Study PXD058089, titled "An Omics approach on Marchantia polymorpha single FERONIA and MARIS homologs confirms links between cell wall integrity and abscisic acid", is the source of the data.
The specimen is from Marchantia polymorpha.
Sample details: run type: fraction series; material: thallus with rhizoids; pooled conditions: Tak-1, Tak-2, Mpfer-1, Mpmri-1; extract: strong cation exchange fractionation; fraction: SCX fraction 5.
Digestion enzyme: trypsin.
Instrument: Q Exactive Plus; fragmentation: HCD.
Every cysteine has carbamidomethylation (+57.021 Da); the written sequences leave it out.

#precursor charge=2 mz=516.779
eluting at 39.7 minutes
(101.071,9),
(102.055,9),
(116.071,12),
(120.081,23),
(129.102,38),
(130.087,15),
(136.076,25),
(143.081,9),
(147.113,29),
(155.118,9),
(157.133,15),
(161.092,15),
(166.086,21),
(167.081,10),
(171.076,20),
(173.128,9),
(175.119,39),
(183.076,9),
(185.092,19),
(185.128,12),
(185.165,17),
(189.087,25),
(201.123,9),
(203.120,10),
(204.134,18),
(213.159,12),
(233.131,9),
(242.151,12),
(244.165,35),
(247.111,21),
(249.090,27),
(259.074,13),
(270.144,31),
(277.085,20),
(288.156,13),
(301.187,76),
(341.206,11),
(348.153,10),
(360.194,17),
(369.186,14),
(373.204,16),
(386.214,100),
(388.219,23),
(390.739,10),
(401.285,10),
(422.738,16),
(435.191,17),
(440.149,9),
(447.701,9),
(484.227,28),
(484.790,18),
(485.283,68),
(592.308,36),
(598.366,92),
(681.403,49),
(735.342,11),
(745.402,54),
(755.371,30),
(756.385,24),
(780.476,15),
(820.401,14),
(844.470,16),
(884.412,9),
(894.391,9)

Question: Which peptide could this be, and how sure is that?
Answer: STVM[Oxidation]IVPNR
Conf.: confident

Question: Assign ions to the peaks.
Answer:
  175.119 y1
  386.214 y3
  485.283 y4
  598.366 y5
  745.402 y6
  373.204 y6²⁺
  844.470 y7
  422.738 y7²⁺
  189.087 b2
  288.156 b3
  435.191 b4
  369.186 y3-NH3
  681.403 y6-CH4SO
  341.206 y6-CH4SO²⁺
  780.476 y7-CH4SO
  390.739 y7-CH4SO²⁺
  171.076 b2-H2O
  270.144 b3-H2O
  161.092 a2
  360.194 internal-VM[Oxidation]I

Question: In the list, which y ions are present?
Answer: y1, y3, y4, y5, y6 and y7.